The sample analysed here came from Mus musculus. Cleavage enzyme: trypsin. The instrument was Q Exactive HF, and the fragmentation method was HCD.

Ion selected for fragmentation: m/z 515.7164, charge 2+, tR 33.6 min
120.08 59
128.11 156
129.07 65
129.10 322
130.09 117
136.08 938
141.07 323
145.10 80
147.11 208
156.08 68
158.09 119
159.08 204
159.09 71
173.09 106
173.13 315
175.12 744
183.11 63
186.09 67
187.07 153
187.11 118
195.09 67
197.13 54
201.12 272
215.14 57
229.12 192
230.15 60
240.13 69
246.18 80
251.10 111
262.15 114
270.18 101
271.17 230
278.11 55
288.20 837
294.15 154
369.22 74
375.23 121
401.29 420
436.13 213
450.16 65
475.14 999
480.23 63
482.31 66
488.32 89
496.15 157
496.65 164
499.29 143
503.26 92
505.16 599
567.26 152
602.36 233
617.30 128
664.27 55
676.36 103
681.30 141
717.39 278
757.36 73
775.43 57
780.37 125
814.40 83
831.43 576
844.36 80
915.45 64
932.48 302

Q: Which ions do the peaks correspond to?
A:
147.11,y1 +K
294.15,y2 +M[Oxidation]
480.23,y3 +W
567.26,y4 +S
681.30,y5 +N
844.36,y6 +Y
187.07,b2 +AD
129.10,y1-H2O
130.09,y1-NH3
230.15,y2-CH4SO
503.26,y4-CH4SO
617.30,y5-CH4SO
664.27,y5-NH3
780.37,y6-CH4SO
159.08,a2
136.08,Imm-Y
159.09,Imm-W

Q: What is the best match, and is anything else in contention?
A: ADYNSWM[Oxidation]K
Estimated probability: 99%
Other possibilities: none found
Likely interfering peptide: VTNDNLLSR [z=2] - y1 175.12, b2 201.12, y2 262.15, y3 375.23, y4 488.32, y5 602.36, y6 717.39, y7 831.43, y8 932.48